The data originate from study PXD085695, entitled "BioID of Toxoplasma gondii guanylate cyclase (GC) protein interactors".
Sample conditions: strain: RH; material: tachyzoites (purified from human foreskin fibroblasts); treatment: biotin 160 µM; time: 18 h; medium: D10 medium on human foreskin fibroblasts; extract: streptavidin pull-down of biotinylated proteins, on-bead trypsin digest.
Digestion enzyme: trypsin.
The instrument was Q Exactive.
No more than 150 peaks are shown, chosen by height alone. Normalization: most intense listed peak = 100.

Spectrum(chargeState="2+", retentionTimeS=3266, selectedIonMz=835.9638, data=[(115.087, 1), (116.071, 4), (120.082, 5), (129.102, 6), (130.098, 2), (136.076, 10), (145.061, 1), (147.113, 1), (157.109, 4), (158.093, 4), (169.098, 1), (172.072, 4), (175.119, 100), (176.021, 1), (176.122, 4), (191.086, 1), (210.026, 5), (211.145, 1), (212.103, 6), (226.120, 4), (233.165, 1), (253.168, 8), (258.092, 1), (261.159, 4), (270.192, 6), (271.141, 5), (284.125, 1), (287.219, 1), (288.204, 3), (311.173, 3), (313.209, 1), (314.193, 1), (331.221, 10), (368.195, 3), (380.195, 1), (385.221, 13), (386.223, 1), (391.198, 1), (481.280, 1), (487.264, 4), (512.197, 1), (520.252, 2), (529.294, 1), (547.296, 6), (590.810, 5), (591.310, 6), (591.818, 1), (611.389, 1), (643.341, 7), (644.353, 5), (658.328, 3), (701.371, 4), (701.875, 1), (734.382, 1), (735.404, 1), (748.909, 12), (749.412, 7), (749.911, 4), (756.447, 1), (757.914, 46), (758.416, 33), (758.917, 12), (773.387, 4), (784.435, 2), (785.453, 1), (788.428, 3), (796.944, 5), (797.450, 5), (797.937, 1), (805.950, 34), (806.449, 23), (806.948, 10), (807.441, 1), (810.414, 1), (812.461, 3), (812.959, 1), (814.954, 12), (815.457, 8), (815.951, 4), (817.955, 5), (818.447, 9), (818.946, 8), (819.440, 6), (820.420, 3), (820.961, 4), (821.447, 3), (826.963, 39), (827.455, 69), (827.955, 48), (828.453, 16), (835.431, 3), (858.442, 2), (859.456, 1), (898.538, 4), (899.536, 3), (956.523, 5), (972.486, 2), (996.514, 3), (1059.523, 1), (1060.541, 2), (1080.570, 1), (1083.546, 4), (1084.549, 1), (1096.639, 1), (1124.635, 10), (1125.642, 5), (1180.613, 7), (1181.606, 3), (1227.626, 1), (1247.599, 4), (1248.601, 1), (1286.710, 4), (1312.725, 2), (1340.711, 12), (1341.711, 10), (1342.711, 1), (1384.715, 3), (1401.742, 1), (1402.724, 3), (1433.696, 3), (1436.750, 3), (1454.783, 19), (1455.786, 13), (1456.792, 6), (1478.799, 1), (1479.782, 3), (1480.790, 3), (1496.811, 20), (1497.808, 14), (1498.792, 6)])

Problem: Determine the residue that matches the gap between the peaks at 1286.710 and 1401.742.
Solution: The gap comes to 115.032. The residue that fits is aspartate (D), residue mass 115.027.

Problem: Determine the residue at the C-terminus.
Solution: R, that is, arginine.

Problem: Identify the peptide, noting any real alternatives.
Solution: IRDILSSLPESERR [secure]

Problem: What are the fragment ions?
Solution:
| m/z | ion |
|---|---|
| 175.12 | y1 |
| 331.22 | y2 |
| 547.30 | y4 |
| 773.39 | y6 |
| 1060.54 | y9 |
| 1286.71 | y11 |
| 1401.74 | y12 |
| 701.37 | y12++ |
| 270.19 | b2 |
| 385.22 | b3 |
| 611.39 | b5 |
| 785.45 | b7 |
| 898.54 | b8 |
| 1124.64 | b10 |
| 1340.71 | b12 |
| 1496.81 | b13 |
| 748.91 | b13++ |
| 157.11 | y1-H2O |
| 158.09 | y1-NH3 |
| 313.21 | y2-H2O |
| 314.19 | y2-NH3 |
| 658.33 | y5-H2O |
| 1384.72 | y12-NH3 |
| 253.17 | b2-NH3 |
| 368.20 | b3-NH3 |
| 481.28 | b4-NH3 |
| 1478.80 | b13-H2O |
| 1479.78 | b13-NH3 |
| 1096.64 | a10 |
| 826.96 | parent-H2O++ |
| 827.46 | parent-NH3++ |
| 211.15 | int(LP) |
| 176.12 | y1 iso1 |
| 386.22 | b3 iso1 |
| 701.88 | y12++ iso1 |
| 749.41 | b13++ iso1 |
| 749.91 | b13++ iso2 |
| 827.96 | parent-NH3++ iso1 |
| 828.45 | parent-NH3++ iso2 |
| 899.54 | b8 iso1 |
| 1125.64 | b10 iso1 |
| 1341.71 | b12 iso1 |
| 1342.71 | b12 iso2 |
| 1480.79 | b13-NH3 iso1 |
| 1497.81 | b13 iso1 |